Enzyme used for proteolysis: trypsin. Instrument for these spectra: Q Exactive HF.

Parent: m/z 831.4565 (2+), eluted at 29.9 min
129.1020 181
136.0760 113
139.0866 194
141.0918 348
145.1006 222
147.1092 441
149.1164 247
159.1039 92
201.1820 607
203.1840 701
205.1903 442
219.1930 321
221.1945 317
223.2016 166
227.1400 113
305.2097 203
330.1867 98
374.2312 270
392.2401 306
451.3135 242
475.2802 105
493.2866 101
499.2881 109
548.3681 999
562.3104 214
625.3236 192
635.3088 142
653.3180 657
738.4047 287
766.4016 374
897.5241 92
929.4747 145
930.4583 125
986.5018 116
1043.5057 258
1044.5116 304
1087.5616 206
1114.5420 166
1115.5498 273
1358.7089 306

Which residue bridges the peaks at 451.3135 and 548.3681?
The separation is 97.0546, consistent with proline (P) at residue mass 97.0528.

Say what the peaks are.
immonium Y = 136.0760, cleaved tag = 305.2097, b1 = 392.2401, y1 = 451.3135, b2-H2O = 475.2802, b2 = 493.2866, y2 = 548.3681, a3 = 625.3236, b3-H2O = 635.3088, b3 = 653.3180, a4 = 738.4047, b4 = 766.4016, b5 = 929.4747, b7 = 1043.5057, b7 isotope = 1044.5116, b8 = 1114.5420

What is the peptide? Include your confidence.
(itraq8)-STC(cam)IYGGAPK(itraq8) - almost certain, 99%

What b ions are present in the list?
b1, b2, b3, b4, b5, b7 and b8.

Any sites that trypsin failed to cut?
Missed sites: 0.